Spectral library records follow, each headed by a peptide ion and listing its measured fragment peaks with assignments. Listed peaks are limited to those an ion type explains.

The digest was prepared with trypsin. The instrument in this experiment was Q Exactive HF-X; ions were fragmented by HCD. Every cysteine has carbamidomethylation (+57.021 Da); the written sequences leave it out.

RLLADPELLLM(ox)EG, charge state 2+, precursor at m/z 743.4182
187.074 46 y2-H2O
205.084 11 y2
288.123 14 y3-CH4SO
352.122 77 y3
374.215 10 internal-LLM(ox)
390.175 19 internal-LM(ox)E
454.770 42 b8^2+
465.206 21 y4
511.316 45 b9^2+
567.858 11 b10^2+
569.350 100 b5
711.414 24 precursor-CH4SO^2+
795.448 52 b7
880.539 12 a8
908.533 83 b8
993.624 19 a9
1021.619 98 b9
1106.714 22 a10
1134.705 66 b10
1281.742 12 b11
Certainty: 90%

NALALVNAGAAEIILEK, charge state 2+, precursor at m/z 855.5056
147.115 9 y1
158.095 17 a2
185.131 12 internal-AL
186.090 43 b2
215.142 7 internal-EI-CO
243.137 7 internal-EI
271.181 18 a3
276.162 8 y2
281.165 8 b3-H2O
282.147 9 b3-NH3
298.218 9 internal-LAL
299.176 100 b3
353.184 13 b4-NH3
370.213 92 b4
389.246 16 y3
455.305 10 a5
466.271 16 b5-NH3
483.299 40 b5
502.331 17 y4
565.348 9 b6-NH3
582.373 11 b6
615.419 11 y5
744.460 9 y6
767.454 9 b8
815.498 13 y7
886.537 9 y8
926.530 9 y9-NH3
943.558 42 y9
1014.596 26 y10
1128.641 73 y11
1227.712 44 y12
1340.799 29 y13
1411.837 28 y14
Certainty: 99%

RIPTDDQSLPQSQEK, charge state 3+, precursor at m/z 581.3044
101.073 8 imm(Q)
102.057 8 imm(E)
129.104 31 y1-H2O
130.088 10 y1-NH3
147.115 16 y1
173.131 21 internal-SL-CO
175.121 10 b3-H2O^2+
201.127 8 internal-SL
226.122 7 internal-PQ
270.196 13 b2
276.160 6 y2
349.681 6 b6^2+
358.687 32 y6^2+
441.215 5 internal-PQSQ
448.224 18 b8-H2O^2+
457.230 11 b8^2+
491.253 13 y4
570.259 6 internal-PQSQE
583.328 14 b5
698.353 19 b6
716.368 100 y6
826.417 6 b7
829.444 8 y7
895.440 29 b8-H2O
913.451 24 b8
916.477 10 y8
1026.530 9 b9
Certainty: 99%

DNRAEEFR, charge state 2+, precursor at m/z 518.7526
120.082 9 imm(F)
158.094 8 y1-NH3
175.122 26 y1
322.191 37 y2
452.728 6 y7-NH3^2+
461.238 100 y7^2+
509.752 11 precursor-H2O^2+
510.239 17 precursor-NH3^2+
586.266 10 b5
651.320 7 y5
715.315 20 b6
Certainty: 98%